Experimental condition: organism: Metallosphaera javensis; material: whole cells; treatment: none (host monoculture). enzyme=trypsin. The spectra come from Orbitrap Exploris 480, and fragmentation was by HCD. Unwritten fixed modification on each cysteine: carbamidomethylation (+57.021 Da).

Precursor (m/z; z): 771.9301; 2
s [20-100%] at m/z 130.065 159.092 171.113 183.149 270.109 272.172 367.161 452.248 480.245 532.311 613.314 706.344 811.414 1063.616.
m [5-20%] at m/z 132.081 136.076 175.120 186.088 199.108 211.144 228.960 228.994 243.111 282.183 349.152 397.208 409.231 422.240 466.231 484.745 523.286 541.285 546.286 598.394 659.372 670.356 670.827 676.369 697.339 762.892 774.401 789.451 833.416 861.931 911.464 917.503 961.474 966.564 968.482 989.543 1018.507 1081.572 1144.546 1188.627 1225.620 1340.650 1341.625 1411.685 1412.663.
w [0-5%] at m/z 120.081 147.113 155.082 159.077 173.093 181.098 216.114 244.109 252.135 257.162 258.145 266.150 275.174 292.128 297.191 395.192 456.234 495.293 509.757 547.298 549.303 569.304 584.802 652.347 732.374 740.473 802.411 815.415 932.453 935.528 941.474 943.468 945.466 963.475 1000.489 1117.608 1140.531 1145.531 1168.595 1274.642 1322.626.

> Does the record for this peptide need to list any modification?
Negative.

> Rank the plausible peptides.
1) PGDPIPPEAAPILQK | 99%

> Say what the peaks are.
147.113 y1, 275.174 y2, 598.394 y5, 740.473 y7, 966.564 y9, 1063.616 y10, 532.311 y10++, 155.082 b2, 270.109 b3, 367.161 b4, 480.245 b5, 945.466 b10, 257.162 y2-H2O, 258.145 y2-NH3, 349.152 b4-H2O, 452.248 a5, 282.183 internal API, 395.192 internal PPEA, 466.231 internal PPEAA